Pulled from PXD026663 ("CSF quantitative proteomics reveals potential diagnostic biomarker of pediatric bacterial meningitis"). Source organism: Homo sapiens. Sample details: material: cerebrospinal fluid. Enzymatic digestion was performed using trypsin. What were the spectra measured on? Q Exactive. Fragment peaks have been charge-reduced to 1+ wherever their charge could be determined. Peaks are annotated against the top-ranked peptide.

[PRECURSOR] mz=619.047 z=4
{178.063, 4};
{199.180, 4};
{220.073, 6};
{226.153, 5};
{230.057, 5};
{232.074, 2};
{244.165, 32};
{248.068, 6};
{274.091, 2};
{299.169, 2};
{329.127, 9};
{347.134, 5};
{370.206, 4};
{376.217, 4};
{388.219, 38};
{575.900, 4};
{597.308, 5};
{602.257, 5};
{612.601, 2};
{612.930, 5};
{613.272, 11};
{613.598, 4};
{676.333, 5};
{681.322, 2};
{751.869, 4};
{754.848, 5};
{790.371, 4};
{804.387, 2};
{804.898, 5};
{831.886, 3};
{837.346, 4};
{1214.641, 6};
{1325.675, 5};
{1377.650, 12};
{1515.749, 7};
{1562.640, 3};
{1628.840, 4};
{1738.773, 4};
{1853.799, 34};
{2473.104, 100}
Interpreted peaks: y2-H2O (226.153); y2 (244.165); y13 2+ (751.869); y14 2+ (831.886); y11 (1214.641); y12-NH3 (1325.675)
Putative peptide: YKAAFTEC[+57.0215]C[+57.0215]QAADK[+57.0215]AAC[+57.0215]LLPK (0.25) / YKAAFTEC[+57.0215]C[+57.0215]QAAD[+57.0215]KAAC[+57.0215]LLPK (0.10)
Precursor neutral mass: 2472.159 Da